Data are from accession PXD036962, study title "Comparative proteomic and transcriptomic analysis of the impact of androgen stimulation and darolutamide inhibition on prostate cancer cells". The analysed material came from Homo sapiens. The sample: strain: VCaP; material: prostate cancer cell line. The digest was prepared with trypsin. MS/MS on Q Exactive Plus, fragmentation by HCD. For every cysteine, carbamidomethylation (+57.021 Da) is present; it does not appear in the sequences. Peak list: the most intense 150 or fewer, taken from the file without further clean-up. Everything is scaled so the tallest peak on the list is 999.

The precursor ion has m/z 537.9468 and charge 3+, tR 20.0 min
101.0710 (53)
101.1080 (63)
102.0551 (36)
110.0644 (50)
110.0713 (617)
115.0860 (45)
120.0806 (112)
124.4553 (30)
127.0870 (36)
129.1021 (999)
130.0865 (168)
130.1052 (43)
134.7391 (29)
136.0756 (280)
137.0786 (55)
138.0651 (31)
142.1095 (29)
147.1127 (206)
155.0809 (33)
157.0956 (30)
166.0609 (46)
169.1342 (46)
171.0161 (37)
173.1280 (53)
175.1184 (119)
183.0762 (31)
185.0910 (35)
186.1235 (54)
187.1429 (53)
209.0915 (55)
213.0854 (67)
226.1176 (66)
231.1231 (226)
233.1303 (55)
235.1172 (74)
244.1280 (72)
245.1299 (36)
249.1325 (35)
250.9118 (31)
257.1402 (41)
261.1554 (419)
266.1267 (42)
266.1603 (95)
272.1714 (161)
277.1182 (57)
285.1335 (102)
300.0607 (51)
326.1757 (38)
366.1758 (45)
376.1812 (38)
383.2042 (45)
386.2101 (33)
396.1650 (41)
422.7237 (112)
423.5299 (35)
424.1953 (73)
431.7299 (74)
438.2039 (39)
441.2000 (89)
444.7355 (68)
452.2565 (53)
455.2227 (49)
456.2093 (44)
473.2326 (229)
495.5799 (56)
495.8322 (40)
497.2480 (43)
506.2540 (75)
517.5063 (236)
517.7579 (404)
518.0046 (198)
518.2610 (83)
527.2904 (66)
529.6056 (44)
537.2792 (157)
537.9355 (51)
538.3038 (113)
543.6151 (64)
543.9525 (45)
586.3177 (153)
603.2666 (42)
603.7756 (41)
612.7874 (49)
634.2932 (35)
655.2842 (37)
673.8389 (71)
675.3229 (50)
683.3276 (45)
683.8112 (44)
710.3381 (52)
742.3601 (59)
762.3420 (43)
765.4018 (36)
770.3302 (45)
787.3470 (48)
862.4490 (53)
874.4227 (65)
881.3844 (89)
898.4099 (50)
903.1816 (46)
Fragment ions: 147.1127 is y1 +K, 261.1554 is y2 +N, 376.1812 is y3 +D, 473.2326 is y4 +P, 586.3177 is y5 +L, 673.8389 is y12^2, 742.3601 is y13^2 +H, 266.1603 is b2 +KH, 898.4099 is b8, 129.1021 is y1-H2O, 130.0865 is y1-NH3, 244.1280 is y2-NH3, 455.2227 is y4-H2O, 456.2093 is y4-NH3, 249.1325 is b2-NH3, 881.3844 is b8-NH3, 441.2000 is b8-NH3^2, 101.1080 is a1, 102.0551 is imm. E, 110.0713 is imm. H, 120.0806 is imm. F, 130.1052 is y1-H2O isotope
Top candidate: KHFEANNGKLPDNK (high, 99%)
Mods: none
Molecular formula: C70H110N22O22
Precursor mass error: +1.3 ppm
Matched intensity: 41%
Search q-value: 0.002
Order taken from the database: F3-G8